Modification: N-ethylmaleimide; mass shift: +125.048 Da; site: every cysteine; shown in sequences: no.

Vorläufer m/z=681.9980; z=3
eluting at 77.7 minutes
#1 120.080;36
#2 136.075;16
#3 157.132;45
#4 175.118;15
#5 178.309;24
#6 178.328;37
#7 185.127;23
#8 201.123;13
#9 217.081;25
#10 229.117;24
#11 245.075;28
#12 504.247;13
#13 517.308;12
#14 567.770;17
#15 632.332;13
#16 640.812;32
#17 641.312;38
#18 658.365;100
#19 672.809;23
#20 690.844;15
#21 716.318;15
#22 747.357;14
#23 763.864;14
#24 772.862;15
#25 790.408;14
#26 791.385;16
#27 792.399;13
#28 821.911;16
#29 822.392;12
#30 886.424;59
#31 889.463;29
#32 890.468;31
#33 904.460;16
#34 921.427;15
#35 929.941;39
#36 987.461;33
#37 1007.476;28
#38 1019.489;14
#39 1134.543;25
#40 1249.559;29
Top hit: ALSEVLGETLPYDDTGALR plus an aluminium ion in place of three protons (+23.958 Da), site not determined
Confidence in the match: 45%
Competing matches: ALSEVLGETLPYDDTGAIR with an aluminium ion in place of three protons (+23.958 Da); the site is not settled, probability 45%
The I/L forms fit the peaks equally well.
Interpreted peaks, taking the likeliest candidate: 157.132 (a2) | 1007.476 (y9) | 1134.543 (b11) | 185.127 (b2) | 136.075 (immonium Y) | 716.318 (y13(2+)) | 921.427 (y17-H2O(2+)) | 175.118 (y1) | 772.862 (y14(2+)) | 747.357 (y7) | 763.864 (y14-H2O(2+)) | 1019.489 (b10-H2O) | 504.247 (y9(2+)) | 632.332 (y6) | 517.308 (y5) | 822.392 (y15(2+))

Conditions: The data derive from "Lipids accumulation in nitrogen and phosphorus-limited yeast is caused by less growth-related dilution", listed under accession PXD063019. Species in the dataset: Yarrowia lipolytica and Rhodotorula toruloides. Experimental condition: strain: IFO0880; material: cells; method: label-free data-dependent acquisition, Orbitrap Fusion Lumos. The peptides come from proteins digested with trypsin. How were the ions fragmented? By HCD.